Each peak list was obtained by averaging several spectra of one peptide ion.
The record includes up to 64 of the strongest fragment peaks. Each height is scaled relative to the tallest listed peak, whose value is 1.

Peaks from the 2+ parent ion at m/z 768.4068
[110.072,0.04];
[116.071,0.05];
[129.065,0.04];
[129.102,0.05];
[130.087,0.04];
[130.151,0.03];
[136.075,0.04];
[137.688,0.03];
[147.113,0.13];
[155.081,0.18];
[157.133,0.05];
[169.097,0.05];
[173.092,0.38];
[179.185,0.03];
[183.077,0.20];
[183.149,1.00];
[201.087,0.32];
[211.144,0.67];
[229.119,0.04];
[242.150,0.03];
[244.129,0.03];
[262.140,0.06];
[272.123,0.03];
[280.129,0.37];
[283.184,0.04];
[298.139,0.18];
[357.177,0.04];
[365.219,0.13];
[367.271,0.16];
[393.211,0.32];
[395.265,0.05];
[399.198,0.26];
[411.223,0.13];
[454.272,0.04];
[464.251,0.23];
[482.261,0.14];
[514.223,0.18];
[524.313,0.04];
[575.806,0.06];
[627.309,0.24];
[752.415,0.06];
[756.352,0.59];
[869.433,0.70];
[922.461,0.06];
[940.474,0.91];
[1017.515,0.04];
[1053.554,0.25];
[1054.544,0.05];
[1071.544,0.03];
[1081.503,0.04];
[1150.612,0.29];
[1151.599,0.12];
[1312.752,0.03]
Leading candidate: GKEAPLAIELDHDK - firm
Modified residues: none
Theoretical neutral mass: 1534.7991 Da
Explained intensity: 77%
Cleavages seen: 10 of 13
Residues whose order the peaks leave open: G1-A4
Peak identities:
[110.072,0.04] (Imm-H);
[116.071,0.05] (?);
[129.065,0.04] (?);
[129.102,0.05] (y1-H2O);
[130.087,0.04] (y1-NH3);
[130.151,0.03] (?);
[136.075,0.04] (?);
[137.688,0.03] (?);
[147.113,0.13] (y1);
[155.081,0.18] (?);
[157.133,0.05] (?);
[169.097,0.05] (b2-NH3);
[173.092,0.38] (int EA-CO);
[179.185,0.03] (?);
[183.077,0.20] (int EA-H2O);
[183.149,1.00] (int PL-CO);
[201.087,0.32] (int EA);
[211.144,0.67] (int PL);
[229.119,0.04] (int LD);
[242.150,0.03] (?);
[244.129,0.03] (y2-H2O);
[262.140,0.06] (y2);
[272.123,0.03] (?);
[280.129,0.37] (?);
[283.184,0.04] (?);
[298.139,0.18] (b3-NH3);
[357.177,0.04] (?);
[365.219,0.13] (?);
[367.271,0.16] (?);
[393.211,0.32] (?);
[395.265,0.05] (int PLAI);
[399.198,0.26] (y3);
[411.223,0.13] (int EAPL);
[454.272,0.04] (?);
[464.251,0.23] (?);
[482.261,0.14] (?);
[514.223,0.18] (y4);
[524.313,0.04] (int PLAIE);
[575.806,0.06] (y10++);
[627.309,0.24] (y5);
[752.415,0.06] (?);
[756.352,0.59] (y6);
[869.433,0.70] (y7);
[922.461,0.06] (y8-H2O);
[940.474,0.91] (y8);
[1017.515,0.04] (?);
[1053.554,0.25] (y9);
[1054.544,0.05] (y9 isotope);
[1071.544,0.03] (?);
[1081.503,0.04] (?);
[1150.612,0.29] (y10);
[1151.599,0.12] (y10 isotope);
[1312.752,0.03] (?)

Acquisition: Derived from Escherichia coli. Fragment ions were generated by HCD.